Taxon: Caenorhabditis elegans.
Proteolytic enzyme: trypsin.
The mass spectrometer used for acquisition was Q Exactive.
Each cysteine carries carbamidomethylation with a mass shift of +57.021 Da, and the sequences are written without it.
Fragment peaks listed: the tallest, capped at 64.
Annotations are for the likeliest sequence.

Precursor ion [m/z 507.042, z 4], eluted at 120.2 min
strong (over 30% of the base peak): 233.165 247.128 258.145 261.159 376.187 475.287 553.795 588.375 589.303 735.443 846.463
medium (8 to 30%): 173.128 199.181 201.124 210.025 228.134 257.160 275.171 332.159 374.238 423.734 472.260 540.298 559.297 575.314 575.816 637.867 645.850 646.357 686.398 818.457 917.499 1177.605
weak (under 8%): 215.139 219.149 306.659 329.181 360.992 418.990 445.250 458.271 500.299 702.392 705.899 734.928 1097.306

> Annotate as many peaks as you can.
- 275.171: y2
- 374.238: y3
- 475.287: y4
- 588.375: y5
- 735.443: y6
- 846.463: b7
- 423.734: b7 2+
- 472.260: b8 2+
- 553.795: b9 2+
- 1177.605: b10
- 589.303: b10 2+
- 645.850: b11 2+
- 257.160: y2-H2O
- 258.145: y2-NH3
- 173.128: int. TV-CO
- 201.124: int. TV
- 215.139: int. IT
- 228.134: int. VQ
- 233.165: int. LF-CO
- 261.159: int. LF
- 329.181: int. TVQ
- 332.159: int. PYA
- 646.357: b11 2+ iso1

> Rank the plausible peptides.
1. VKRPSMFPYALFITVQK	99%

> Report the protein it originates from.
ZP domain-containing protein (CELE_F52E1.14, Q2PJ97), residues 183 to 199.